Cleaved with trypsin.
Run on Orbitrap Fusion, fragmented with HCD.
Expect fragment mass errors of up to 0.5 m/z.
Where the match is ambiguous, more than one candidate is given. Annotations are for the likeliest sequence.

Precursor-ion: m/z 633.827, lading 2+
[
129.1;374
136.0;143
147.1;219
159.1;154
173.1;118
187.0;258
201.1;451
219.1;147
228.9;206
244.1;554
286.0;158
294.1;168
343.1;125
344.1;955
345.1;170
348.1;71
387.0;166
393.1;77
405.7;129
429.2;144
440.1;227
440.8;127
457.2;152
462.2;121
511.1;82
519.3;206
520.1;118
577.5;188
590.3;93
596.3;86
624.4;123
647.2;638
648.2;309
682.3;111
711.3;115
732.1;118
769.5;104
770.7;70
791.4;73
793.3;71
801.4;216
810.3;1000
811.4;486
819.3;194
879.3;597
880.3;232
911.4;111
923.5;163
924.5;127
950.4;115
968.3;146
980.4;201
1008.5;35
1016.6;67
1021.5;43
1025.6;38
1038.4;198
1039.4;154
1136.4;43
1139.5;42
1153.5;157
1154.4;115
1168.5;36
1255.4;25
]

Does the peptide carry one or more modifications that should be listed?
No modifications to list.

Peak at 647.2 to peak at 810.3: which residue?
A residue mass of 163.1, that of tyrosine (Y), matches the observed gap of 163.1.

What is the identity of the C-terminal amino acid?
K, lysine.

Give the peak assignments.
{"147.1": "y1", "590.3": "y4", "647.2": "y5", "810.3": "y6", "405.7": "y6++", "923.5": "y7", "462.2": "y7++", "1038.4": "y8", "1153.5": "y9", "228.9": "b2", "344.1": "b3", "457.2": "b4", "129.1": "y1-H2O", "286.0": "y2-NH3", "793.3": "y6-NH3", "1021.5": "y8-NH3", "1136.4": "y9-NH3", "201.1": "a2", "429.2": "a4", "136.0": "imm(Y)", "159.1": "imm(W)", "648.2": "y5 iso1", "811.4": "y6 iso1", "1039.4": "y8 iso1", "1154.4": "y9 iso1"}

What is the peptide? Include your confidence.
LDDLYGTWRK
Chance of being right: 0.99

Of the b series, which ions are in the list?
b2, b3 and b4.